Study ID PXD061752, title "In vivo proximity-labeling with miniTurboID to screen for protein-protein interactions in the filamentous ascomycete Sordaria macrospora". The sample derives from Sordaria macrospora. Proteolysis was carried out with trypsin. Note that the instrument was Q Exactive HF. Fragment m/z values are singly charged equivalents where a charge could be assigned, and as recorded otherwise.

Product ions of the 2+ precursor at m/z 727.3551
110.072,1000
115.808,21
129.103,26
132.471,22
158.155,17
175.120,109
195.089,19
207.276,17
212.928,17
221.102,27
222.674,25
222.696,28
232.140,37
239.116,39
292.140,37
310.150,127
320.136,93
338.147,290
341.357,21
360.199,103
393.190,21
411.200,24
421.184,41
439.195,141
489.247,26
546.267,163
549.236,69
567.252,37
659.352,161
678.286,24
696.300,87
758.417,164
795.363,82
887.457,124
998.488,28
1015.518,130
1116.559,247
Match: (fo)-ATHTQEVLGEQGR, 0.90
PTMs: formylation on the N-terminus
Error: -0.1 ppm
Explained intensity: 93%
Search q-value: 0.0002
Species: Sordaria macrospora
Neutral mass: 1452.696 Da
Order not fixed by the main ion series: A1-H3
Fragment matches:
110.072,1000 "imm. H"
115.808,21 "?"
129.103,26 "?"
132.471,22 "?"
158.155,17 "?"
175.120,109 "y1"
195.089,19 "?"
207.276,17 "?"
212.928,17 "?"
221.102,27 "int TH-H2O"
222.674,25 "?"
222.696,28 "?"
232.140,37 "y2"
239.116,39 "int TH"
292.140,37 "?"
310.150,127 "a3"
320.136,93 "b3-H2O"
338.147,290 "b3"
341.357,21 "?"
360.199,103 "y3"
393.190,21 "?"
411.200,24 "a4"
421.184,41 "b4-H2O"
439.195,141 "b4"
489.247,26 "y4"
546.267,163 "y5"
549.236,69 "b5-H2O"
567.252,37 "b5"
659.352,161 "y6"
678.286,24 "b6-H2O"
696.300,87 "b6"
758.417,164 "y7"
795.363,82 "b7"
887.457,124 "y8"
998.488,28 "y9-NH3"
1015.518,130 "y9"
1116.559,247 "y10"